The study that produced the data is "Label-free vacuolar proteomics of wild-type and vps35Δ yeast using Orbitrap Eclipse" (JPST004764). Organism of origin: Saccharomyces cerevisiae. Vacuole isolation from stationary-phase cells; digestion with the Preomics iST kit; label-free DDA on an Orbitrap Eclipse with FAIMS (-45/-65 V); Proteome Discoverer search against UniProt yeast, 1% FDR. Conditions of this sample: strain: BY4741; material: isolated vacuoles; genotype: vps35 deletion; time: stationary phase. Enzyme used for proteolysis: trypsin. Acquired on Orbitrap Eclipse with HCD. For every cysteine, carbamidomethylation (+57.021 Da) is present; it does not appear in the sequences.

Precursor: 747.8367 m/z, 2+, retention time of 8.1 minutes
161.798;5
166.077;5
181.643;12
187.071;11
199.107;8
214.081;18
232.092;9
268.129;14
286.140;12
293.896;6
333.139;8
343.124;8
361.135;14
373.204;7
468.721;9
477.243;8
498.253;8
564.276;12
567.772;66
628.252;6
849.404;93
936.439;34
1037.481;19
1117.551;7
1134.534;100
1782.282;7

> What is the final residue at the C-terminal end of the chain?
The residue is arginine (R).

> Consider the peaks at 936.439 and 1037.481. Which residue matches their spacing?
The spacing comes out at 101.042. That corresponds to threonine (T), residue mass 101.048.

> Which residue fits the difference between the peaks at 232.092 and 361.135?
gap=129.043; residue=glutamate (E); residue mass=129.043

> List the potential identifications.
{"SSGEPTSPSTSSNTR": 0.99}

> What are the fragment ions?
187.071 = int. GE; 199.107 = int. PT; 214.081 = b3-H2O; 232.092 = b3; 268.129 = int. PTS-H2O; 286.140 = int. PTS; 333.139 = a4; 343.124 = b4-H2O; 361.135 = b4; 468.721 = y9^2; 477.243 = y4; 564.276 = y5; 567.772 = y11^2; 628.252 = b7-H2O; 849.404 = y8; 936.439 = y9; 1037.481 = y10; 1134.534 = y11

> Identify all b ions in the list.
b3 and b4.

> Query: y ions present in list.
y4, y5, y8, y9, y10 and y11.

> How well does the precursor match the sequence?
The deviation from the calculated m/z of 747.8370 is -0.4 ppm.

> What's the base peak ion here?
At m/z 1134.534 the ion is y11, which denotes the last 11 residues (PTSPSTSSNTR), charge 1+.